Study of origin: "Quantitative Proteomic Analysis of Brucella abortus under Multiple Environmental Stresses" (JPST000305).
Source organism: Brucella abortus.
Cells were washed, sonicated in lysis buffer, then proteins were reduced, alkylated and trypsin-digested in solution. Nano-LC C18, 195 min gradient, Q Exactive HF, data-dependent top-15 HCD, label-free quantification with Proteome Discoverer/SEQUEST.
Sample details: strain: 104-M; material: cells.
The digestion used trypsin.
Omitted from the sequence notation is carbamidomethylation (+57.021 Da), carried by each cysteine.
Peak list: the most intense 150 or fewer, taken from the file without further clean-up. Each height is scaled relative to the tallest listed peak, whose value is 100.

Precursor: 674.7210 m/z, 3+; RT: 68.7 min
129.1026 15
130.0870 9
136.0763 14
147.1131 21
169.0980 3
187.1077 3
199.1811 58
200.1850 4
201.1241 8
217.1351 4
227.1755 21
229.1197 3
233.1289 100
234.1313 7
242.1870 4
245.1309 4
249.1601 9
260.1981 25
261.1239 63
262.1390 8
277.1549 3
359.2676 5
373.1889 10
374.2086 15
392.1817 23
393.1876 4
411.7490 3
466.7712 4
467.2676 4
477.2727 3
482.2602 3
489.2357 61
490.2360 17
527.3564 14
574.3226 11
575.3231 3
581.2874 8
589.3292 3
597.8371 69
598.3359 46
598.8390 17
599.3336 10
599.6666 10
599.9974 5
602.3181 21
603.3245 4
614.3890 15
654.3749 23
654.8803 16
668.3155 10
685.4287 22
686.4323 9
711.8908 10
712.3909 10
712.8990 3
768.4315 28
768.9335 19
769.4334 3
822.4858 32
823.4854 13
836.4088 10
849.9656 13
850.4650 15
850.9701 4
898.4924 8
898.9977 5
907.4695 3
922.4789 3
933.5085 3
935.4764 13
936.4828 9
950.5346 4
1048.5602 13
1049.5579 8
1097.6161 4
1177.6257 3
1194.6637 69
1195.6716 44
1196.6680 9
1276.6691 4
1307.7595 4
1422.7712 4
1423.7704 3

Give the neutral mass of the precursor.
That works out to 2021.141 Da: (m/z − 1.00728) × 3.

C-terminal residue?
K (lysine).

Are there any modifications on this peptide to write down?
Negative.

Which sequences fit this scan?
ILPYLDIPFQHASPAVLK
Conf.: 99%

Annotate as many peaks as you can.
129.1026 y(1)-H2O | 130.0870 y(1)-NH3 | 136.0763 imm. Y | 147.1131 y(1) | 169.0980 PA internal | 199.1811 a(2) | 200.1850 a(2) 13C | 201.1241 LD-CO internal | 217.1351 PF-CO internal | 227.1755 b(2) | 229.1197 LD internal | 233.1289 PY-CO internal | 234.1313 PY-CO internal 13C | 242.1870 y(2)-H2O | 245.1309 PF internal | 249.1601 YL-CO internal | 260.1981 y(2) | 261.1239 PY internal | 277.1549 YL internal | 359.2676 y(3) | 373.1889 PFQ internal | 374.2086 LPY internal | 392.1817 YLD internal | 393.1876 HASP internal | 411.7490 y(8) 2+ | 466.7712 y(9)-H2O 2+ | 467.2676 y(9)-NH3 2+ | 489.2357 PYLD internal | 490.2360 PYLD internal 13C | 527.3564 y(5) | 581.2874 PFQHA internal | 589.3292 y(11)-NH3 2+ | 597.8371 y(11) 2+ | 598.3359 y(11) 2+ 13C | 598.8390 y(11) 2+ 13C2 | 599.3336 y(16) 3+ | 599.6666 y(16) 3+ 13C | 599.9974 y(16) 3+ 13C2 | 602.3181 PYLDI internal | 603.3245 PYLDI internal 13C | 614.3890 y(6) | 654.3749 y(12) 2+ | 654.8803 y(12) 2+ 13C | 668.3155 PFQHAS internal | 685.4287 y(7) | 686.4323 y(7) 13C | 711.8908 y(13) 2+ | 712.3909 y(13) 2+ 13C | 712.8990 y(13) 2+ 13C2 | 768.4315 y(14) 2+ | 768.9335 y(14) 2+ 13C | 769.4334 y(14) 2+ 13C2 | 822.4858 y(8) | 823.4854 y(8) 13C | 849.9656 y(15) 2+ | 850.4650 y(15) 2+ 13C | 850.9701 y(15) 2+ 13C2 | 898.4924 y(16) 2+ | 898.9977 y(16) 2+ 13C | 933.5085 y(9)-NH3 | 950.5346 y(9) | 1097.6161 y(10) | 1177.6257 y(11)-NH3 | 1194.6637 y(11) | 1195.6716 y(11) 13C | 1196.6680 y(11) 13C2 | 1307.7595 y(12) | 1422.7712 y(13) | 1423.7704 y(13) 13C